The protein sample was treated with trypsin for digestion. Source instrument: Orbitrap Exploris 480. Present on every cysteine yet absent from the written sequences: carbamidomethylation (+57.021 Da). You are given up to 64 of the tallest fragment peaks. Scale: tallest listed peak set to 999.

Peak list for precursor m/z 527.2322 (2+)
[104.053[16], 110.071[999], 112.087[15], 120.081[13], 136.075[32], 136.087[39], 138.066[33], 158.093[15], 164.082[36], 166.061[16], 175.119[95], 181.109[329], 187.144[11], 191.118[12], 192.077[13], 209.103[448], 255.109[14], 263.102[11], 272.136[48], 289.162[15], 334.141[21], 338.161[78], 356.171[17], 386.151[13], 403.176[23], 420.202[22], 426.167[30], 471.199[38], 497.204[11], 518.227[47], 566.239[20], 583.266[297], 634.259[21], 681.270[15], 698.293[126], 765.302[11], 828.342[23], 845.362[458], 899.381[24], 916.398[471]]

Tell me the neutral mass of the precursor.
Taking the proton mass 1.00728 off the m/z and then multiplying by 2 gives 1052.450 Da.

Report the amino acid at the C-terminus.
Arginine, i.e. R.

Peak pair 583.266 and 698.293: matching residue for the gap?
The peaks are 115.027 apart, matching aspartate (D) with residue mass 115.027.

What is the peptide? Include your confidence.
HAFDYMNR (confident)

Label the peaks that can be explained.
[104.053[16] imm M, 110.071[999] imm H, 112.087[15] imm R-NH3, 120.081[13] imm F, 136.075[32] imm Y, 136.087[39] unknown, 138.066[33] unknown, 158.093[15] y1-NH3, 164.082[36] unknown, 166.061[16] unknown, 175.119[95] y1, 181.109[329] a2, 187.144[11] unknown, 191.118[12] unknown, 192.077[13] unknown, 209.103[448] b2, 255.109[14] unknown, 263.102[11] int FD, 272.136[48] y2-NH3, 289.162[15] y2, 334.141[21] int AFD, 338.161[78] b3-H2O, 356.171[17] b3, 386.151[13] unknown, 403.176[23] y3-NH3, 420.202[22] y3, 426.167[30] int FDY, 471.199[38] b4, 497.204[11] int AFDY, 518.227[47] precursor-H2O^2+, 566.239[20] y4-NH3, 583.266[297] y4, 634.259[21] b5, 681.270[15] y5-NH3, 698.293[126] y5, 765.302[11] b6, 828.342[23] y6-NH3, 845.362[458] y6, 899.381[24] unknown, 916.398[471] y7]

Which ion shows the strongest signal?
At m/z 110.071: imm H, corresponding to the immonium ion of histidine.

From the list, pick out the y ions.
y1, y2, y3, y4, y5, y6 and y7.

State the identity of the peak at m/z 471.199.
The identity of the m/z 471.199 peak is b4: the first 4 residues (HAFD), charge 1+.

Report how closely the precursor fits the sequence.
The computed m/z is 527.2322; the error is therefore 0.0 ppm.